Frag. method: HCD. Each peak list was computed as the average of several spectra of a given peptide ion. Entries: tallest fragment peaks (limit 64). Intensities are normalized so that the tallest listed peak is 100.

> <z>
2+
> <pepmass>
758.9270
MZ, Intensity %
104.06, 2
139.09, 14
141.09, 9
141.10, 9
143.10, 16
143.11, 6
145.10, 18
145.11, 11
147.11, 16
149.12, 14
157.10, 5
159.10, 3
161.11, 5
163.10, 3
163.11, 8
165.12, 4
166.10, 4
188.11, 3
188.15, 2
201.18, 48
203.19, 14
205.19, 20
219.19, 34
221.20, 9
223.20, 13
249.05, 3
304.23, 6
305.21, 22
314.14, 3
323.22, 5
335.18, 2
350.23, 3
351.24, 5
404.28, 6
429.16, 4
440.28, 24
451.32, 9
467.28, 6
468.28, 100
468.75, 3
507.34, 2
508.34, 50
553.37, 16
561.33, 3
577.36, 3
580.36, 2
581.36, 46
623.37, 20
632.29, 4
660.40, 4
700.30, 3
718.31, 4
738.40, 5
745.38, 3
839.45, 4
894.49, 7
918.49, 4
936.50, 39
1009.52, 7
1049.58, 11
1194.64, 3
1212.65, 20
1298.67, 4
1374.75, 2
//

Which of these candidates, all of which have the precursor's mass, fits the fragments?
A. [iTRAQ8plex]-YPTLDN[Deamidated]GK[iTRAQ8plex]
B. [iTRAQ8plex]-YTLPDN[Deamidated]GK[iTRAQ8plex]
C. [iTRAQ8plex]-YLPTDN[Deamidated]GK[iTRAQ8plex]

[iTRAQ8plex]-YLPTDN[Deamidated]GK[iTRAQ8plex], labeled C.

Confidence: 0.99
Labelled peaks: 468.28 [b1]; 508.34 [y2]; 581.36 [b2]; 936.50 [y6]; 440.28 [a1]; 305.21 [tag ion]; 623.37 [y3]; 553.37 [a2]; 1049.58 [y7]; 451.32 [y1]; 1009.52 [b6]; 894.49 [b5]; 738.40 [y4]; 918.49 [y6-H2O]; 839.45 [y5]; 660.40 [b3-H2O]; 429.16 [int. PTDN[Deamidated]]; 468.75 [y6²⁺]; 314.14 [int. PTD]